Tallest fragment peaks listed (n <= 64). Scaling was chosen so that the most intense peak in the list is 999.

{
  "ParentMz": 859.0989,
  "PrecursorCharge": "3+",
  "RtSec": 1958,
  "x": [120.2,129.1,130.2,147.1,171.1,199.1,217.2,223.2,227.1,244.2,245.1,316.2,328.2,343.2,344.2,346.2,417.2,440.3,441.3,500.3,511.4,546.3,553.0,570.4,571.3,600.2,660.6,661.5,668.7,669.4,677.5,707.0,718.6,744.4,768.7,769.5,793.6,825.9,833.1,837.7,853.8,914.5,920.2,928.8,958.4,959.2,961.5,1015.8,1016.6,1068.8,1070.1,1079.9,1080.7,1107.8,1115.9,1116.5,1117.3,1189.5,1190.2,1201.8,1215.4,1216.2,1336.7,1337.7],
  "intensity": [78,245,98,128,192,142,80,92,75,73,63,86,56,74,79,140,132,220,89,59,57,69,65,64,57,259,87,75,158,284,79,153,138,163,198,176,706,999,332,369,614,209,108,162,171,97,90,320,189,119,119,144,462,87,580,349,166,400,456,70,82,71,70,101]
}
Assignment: TPFAEDQLHTVPERSPENSPPVK - 99%
Mods: none
Chemical formula: C113H175N31O38
Calculated monoisotopic mass: 2574.2714 Da
Matched intensity: 48%
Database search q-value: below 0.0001
Protein match: Protein Shroom3 (Shroom3, Q9QXN0)
Location: 425-447
What each peak is:
Imm-F 120.2
y1-H2O 129.1
y1 147.1
a2 171.1
b2 199.1
b3-H2O 328.2
y3 343.2
b3 346.2
b4 417.2
y4 440.3
y4 M+1 441.3
b5 546.3
b15^3 570.4
y12^2 or b12^2 668.7
y18^3 677.5
y13^2 718.6
y20^3 744.4
y14^2 768.7
y22^3 825.9
y15^2 837.7
y17^2 958.4
y18^2 1015.8
b19^2 1068.8
y19^2 1079.9
y20^2 1115.9
b20^2 1117.3
y21^2 1189.5
b22^2 1215.4

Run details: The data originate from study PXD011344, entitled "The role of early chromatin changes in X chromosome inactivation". The sample comes from Mus musculus. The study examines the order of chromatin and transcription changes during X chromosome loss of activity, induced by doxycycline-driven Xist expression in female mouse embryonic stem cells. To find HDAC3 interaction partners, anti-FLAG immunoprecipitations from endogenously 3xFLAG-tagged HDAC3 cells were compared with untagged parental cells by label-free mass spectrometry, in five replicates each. Proteolysis: trypsin. The measurements used Orbitrap Fusion as the mass spectrometer and HCD for fragmentation. Fragment masses are of low resolution, good to about 0.5 m/z.